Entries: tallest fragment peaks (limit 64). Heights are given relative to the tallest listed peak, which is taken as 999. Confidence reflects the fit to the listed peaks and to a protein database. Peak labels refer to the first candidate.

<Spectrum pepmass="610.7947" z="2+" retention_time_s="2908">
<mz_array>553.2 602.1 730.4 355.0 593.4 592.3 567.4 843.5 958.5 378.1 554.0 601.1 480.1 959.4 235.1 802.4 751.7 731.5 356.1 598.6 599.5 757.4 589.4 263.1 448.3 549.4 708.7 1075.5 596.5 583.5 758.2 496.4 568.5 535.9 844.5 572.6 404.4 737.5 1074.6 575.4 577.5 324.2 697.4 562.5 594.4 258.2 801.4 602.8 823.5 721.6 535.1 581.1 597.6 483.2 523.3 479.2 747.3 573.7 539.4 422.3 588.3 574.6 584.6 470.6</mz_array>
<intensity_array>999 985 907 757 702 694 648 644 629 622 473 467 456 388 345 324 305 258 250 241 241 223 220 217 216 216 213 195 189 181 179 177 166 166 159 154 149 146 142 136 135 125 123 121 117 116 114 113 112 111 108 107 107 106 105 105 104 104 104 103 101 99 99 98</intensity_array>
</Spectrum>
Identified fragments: 404.4 y3 +KEK | 567.4 y4 +Y | 730.4 y5 +Y | 843.5 y6 +L | 422.3 y6^2 | 958.5 y7 +D | 480.1 y7^2 | 553.2 y8^2 +F | 263.1 b2 +DF | 378.1 b3 +D | 1074.6 b8 | 258.2 y2-18 | 235.1 a2 | 602.1 precursor-18^2 | 568.5 y4 13C | 731.5 y5 13C | 844.5 y6 13C | 959.4 y7 13C
ID: DFDLYYKEK - 99%
Elemental formula: C58H81N11O18; Calculated mass: 1219.5761 Da; Share of listed intensity explained: 46%; Bond coverage: 7 of 8; Order taken from the database: K7-E8

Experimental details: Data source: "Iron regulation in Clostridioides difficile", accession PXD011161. The analysed material came from Clostridioides difficile 050-P50-2011. Cleavage enzyme: trypsin. Instrument: LTQ Orbitrap Elite (fragmentation by CID). MS2 resolution: low (0.5 m/z tolerance).